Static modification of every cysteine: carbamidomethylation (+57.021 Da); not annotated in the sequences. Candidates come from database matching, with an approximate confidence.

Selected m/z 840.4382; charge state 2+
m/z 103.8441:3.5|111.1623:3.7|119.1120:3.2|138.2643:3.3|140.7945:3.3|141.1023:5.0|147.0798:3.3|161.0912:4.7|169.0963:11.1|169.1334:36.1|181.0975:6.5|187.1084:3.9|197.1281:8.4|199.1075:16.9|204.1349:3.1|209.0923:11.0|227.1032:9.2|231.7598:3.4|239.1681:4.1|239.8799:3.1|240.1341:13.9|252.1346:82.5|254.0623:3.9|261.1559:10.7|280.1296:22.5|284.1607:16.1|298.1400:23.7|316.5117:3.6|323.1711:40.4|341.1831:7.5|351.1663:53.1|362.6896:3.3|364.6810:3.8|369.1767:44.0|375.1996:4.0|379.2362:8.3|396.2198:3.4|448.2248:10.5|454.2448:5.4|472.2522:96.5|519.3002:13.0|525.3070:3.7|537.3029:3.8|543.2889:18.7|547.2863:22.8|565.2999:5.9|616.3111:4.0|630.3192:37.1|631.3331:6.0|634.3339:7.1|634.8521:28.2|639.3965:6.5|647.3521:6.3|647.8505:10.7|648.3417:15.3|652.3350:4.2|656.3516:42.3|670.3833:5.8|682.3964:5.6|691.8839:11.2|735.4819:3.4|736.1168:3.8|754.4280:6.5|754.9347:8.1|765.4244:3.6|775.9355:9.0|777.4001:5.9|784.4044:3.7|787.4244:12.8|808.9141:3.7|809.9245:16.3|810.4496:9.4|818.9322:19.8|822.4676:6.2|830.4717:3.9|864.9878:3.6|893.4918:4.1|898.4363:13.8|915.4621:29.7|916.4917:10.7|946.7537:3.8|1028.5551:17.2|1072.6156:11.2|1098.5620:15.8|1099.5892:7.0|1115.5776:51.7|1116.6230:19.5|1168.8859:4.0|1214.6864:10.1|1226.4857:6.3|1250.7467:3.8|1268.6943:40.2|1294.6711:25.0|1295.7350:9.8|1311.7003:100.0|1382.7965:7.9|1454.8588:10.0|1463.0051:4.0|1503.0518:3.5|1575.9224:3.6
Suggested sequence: EPAAPVSIQR[Deamidated]SAPGGGGK (80%); alternatively EPAAPVSIQ[Deamidated]RSAPGGGGK (20%)
These differ only in where the modification sits.
Observed mass: 1678.862 Da
Ions assigned, taking the likeliest candidate: y2 204.1349, y3 261.1559, y5 375.1996, y6 472.2522, y7 543.2889, y8 630.3192, y10 915.4621, y11 1028.5551, y12 1115.5776, y14 1311.7003, y14^2 656.3516, y15^2 691.8839, b2 227.1032, b3 298.1400, b4 369.1767, b6 565.2999, b7 652.3350, b8 765.4244, y2-NH3 187.1084, y10-NH3 898.4363, y12-NH3 1098.5620, y14-NH3 1294.6711, y14-H2O^2 647.3521, y14-NH3^2 647.8505, b2-H2O 209.0923, b3-H2O 280.1296, b4-H2O 351.1663, b5-H2O 448.2248, b6-H2O 547.2863, a2 199.1075, a4 341.1831, a6 537.3029, internal PA-CO 141.1023, internal PA 169.0963, internal PV-CO 169.1334, internal PV 197.1281, internal PAA 240.1341, internal PVS 284.1607, internal PVSIQ 525.3070

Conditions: Organism(s): Homo sapiens. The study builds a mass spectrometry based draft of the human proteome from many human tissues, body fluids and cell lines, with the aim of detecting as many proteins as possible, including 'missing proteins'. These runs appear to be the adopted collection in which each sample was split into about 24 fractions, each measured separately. The proteins had been digested by trypsin. The fragmentation method was HCD.